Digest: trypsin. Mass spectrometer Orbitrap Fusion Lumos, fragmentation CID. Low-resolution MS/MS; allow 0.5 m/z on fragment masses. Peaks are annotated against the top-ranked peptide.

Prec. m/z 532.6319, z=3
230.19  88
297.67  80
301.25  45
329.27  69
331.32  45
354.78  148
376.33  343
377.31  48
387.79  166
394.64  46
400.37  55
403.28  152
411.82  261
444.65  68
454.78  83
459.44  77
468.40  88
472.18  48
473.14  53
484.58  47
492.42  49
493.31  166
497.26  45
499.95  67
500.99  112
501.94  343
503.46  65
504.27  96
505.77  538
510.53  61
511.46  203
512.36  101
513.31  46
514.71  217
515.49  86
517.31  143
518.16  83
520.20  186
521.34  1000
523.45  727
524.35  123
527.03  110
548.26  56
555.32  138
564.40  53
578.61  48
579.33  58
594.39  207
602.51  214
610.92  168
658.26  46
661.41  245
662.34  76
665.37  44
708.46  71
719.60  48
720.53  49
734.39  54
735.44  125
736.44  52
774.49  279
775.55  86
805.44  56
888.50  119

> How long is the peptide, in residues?
11 residues in total.

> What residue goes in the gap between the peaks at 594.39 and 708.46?
Gap: 114.07 | Match: asparagine (N) | Residue mass: 114.04

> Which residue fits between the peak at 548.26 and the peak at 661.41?
The peaks are 113.15 apart, matching leucine or isoleucine (L/I) with residue mass 113.08.

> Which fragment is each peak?
376.33 -> y1 +K(+229.16), 523.45 -> y2 +M(+15.99), 594.39 -> y3 +A, 297.67 -> y3(2+), 708.46 -> y4 +N, 354.78 -> y4(2+), 411.82 -> y5(2+) +N, 468.40 -> y6(2+) +L, 548.26 -> b4, 661.41 -> b5 +L, 331.32 -> b5(2+), 774.49 -> b6 +L, 387.79 -> b6(2+), 888.50 -> b7 +N, 501.94 -> b8(2+) +N, 610.92 -> b10(2+) +AM(+15.99), 805.44 -> y5-NH3, 527.03 -> prec-H2O(3+), 377.31 -> y1 isotope, 524.35 -> y2 isotope, 662.34 -> b5 isotope, 775.55 -> b6 isotope

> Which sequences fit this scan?
1. (+229.16)-SSGSLLNNAM(+15.99)K(+229.16) (prob. 99%)

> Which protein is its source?
Alpha-2-macroglobulin-P (A2m, Q6GQT1), residues 1082 to 1092.

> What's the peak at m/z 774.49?
mz=774.49; ion=b6; description=the first 6 residues (SSGSLL), charge 1+